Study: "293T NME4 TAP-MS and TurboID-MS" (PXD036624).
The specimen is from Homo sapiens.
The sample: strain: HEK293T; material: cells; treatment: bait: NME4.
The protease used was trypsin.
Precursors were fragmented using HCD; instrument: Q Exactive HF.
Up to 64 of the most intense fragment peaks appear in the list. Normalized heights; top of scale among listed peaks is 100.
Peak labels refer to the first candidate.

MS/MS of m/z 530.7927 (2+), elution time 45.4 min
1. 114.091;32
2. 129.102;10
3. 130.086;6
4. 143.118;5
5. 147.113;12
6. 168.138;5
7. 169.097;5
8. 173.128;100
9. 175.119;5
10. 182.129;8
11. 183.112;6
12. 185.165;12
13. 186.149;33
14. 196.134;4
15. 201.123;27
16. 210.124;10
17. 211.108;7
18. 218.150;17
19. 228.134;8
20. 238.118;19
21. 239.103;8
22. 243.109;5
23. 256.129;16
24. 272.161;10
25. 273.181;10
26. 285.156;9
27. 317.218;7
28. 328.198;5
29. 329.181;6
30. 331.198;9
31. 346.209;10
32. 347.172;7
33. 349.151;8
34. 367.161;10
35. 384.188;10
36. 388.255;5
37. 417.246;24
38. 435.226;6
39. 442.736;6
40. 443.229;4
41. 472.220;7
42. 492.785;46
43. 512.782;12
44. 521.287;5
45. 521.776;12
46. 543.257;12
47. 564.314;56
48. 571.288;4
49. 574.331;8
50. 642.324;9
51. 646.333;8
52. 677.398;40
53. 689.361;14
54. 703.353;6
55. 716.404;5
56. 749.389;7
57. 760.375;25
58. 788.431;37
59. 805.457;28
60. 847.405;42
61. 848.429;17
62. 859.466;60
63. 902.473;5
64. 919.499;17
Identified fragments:
ion	m/z
y1 +K	147.113
y2 +A	218.150
y3 +Q	346.209
y4 +A	417.246
y5 +F	564.314
y6 +L	677.398
y7 +Q	805.457
y8 +N	919.499
b2 +[Acetyl]-VN	256.129
b3 +Q	384.188
y1-H2O	129.102
y1-NH3	130.086
y2-NH3	201.123
y3-H2O	328.198
y3-NH3	329.181
y7-NH3	788.431
y8-NH3	902.473
b2-H2O	238.118
b2-NH3	239.103
b3-NH3	367.161
a1	114.091
a2	228.134
internal FAQ	347.172
Possible identities:
* [Acetyl]-VNQLFAQAK (0.75)
Precursor neutral mass: 1059.571 Da